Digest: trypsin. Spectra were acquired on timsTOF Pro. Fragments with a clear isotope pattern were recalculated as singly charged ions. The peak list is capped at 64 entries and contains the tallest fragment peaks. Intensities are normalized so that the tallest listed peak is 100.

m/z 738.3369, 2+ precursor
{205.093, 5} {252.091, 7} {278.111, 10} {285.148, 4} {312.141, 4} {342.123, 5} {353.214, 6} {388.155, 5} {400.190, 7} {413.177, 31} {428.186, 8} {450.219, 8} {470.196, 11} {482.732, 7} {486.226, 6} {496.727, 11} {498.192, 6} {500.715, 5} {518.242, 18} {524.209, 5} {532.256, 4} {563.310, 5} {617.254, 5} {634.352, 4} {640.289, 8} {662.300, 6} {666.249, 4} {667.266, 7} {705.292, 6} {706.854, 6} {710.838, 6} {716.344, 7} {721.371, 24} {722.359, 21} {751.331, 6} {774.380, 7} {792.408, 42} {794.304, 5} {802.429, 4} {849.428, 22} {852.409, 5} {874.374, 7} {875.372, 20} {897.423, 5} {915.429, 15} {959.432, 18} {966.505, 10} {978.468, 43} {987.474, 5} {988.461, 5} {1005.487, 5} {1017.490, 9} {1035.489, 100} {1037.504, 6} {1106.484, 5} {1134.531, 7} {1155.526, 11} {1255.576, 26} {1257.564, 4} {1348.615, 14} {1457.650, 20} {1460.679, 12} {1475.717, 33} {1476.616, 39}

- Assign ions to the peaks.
  * 278.111 = b3
* 450.219 = y4
* 498.192 = b5
* 518.242 = y11(2+)
* 563.310 = y5
* 666.249 = b7-H2O
* 721.371 = y7
* 792.408 = y8
* 794.304 = b9-H2O
* 849.428 = y9
* 978.468 = y10
* 1017.490 = y11-H2O
* 1035.489 = y11
* 1255.576 = y13

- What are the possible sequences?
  {"GYGYGQ(+0.98)GAGTLSTDK": "confident, 99%"}